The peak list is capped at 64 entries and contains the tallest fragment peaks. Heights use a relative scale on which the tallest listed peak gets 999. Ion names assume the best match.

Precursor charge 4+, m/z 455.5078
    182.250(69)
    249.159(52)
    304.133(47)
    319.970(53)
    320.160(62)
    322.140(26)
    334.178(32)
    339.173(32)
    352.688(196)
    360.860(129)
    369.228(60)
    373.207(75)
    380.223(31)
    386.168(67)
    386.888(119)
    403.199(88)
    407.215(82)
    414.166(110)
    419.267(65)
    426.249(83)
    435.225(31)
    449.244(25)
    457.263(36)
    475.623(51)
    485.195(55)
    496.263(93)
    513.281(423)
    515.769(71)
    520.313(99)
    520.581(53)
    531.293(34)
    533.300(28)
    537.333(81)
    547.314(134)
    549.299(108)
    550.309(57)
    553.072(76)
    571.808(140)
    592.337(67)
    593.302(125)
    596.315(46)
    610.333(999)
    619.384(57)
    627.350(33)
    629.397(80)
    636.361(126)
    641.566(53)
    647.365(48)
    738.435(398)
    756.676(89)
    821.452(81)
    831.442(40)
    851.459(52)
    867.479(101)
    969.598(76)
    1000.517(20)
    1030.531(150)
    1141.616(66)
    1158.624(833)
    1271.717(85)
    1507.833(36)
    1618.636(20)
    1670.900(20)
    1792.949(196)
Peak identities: 369.228: y3; 513.281: y5; 610.333: y6; 738.435: y7; 867.479: y8; 1030.531: y9; 515.769: y9^2+; 1158.624: y10; 386.888: y10^3+; 1271.717: y11; 636.361: y11^2+; 435.225: b4; 593.302: y6-NH3; 1141.616: y10-NH3; 627.350: y11-H2O^2+; 304.133: int. TGY-H2O; 322.140: int. TGY; 334.178: int. GYI
Candidate: ITGYIIKYEKPGSPPR (0.99)
Formula: C85H135N21O23
Calculated monoisotopic mass: 1818.0040 Da
Precursor error: -1.0 ppm
Bond coverage: 9 of 15
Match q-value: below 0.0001
Protein: Fibronectin (FN1, P02751)
Organism: Homo sapiens
Neutral mass: 1818.002 Da
Residues the ladder does not order: I1-Y4, G12-S13, P14-R16

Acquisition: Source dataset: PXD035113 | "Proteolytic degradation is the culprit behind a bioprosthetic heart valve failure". Sample organism: Homo sapiens. Proteolysis was carried out with trypsin. Instrument = maXis.